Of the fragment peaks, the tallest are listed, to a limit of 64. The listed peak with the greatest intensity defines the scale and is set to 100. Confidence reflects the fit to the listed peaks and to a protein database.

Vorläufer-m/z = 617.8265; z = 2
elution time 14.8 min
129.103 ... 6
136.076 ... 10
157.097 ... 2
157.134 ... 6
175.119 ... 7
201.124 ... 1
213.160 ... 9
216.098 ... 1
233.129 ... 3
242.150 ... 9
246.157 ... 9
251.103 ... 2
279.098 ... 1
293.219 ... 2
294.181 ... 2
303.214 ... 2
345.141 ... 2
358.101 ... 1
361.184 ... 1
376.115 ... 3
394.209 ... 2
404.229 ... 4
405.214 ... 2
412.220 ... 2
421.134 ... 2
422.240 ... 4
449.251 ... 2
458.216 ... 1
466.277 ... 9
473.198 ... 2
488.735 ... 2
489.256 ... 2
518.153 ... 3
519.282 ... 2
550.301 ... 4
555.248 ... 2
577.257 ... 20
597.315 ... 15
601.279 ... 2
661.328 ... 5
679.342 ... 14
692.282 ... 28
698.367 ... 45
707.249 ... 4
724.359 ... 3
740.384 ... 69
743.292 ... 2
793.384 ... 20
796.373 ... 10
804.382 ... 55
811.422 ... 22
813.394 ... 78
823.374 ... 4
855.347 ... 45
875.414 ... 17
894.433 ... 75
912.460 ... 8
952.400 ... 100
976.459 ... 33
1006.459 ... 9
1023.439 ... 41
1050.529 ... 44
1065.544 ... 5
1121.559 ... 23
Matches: {"LAGVTNEQQFK": 0.99}
Elemental formula: C54H87N15O18 | Precursor mass error: +2.5 ppm | Matched intensity: 24% | Backbone bonds with an ion: 9 of 10 | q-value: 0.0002 | Organism: Chlamydomonas reinhardtii | Neutral mass: 1233.638 Da
Interpreted peaks:
129.103,y1-18
157.134,a2
242.150,b3
294.181,y2
345.141,int. TNE
404.229,y3-18
405.214,y3-17
422.240,y3
473.198,int. TNEQ
550.301,y4
661.328,y5-18
679.342,y5
793.384,y6
894.433,y7
1050.529,y9
1121.559,y10
Probable second peptide in the scan: VLAPYDSEDAR (2+, m/z 618.30): y1 175.119, b2 213.160, y2 246.157, y3 361.184, y5 577.257, y6 692.282, y7 855.347, b8 875.414, y8 952.400, y9 1023.439

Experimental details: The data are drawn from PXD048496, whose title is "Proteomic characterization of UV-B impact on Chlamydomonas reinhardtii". Biological source: Chlamydomonas reinhardtii. Conditions of this sample: material: cells, membrane-enriched pellet; treatment: control (UV-B blocked); time: 16 h; medium: High Salt Medium. Proteins were cut into peptides with trypsin. Data were collected on Q Exactive HF.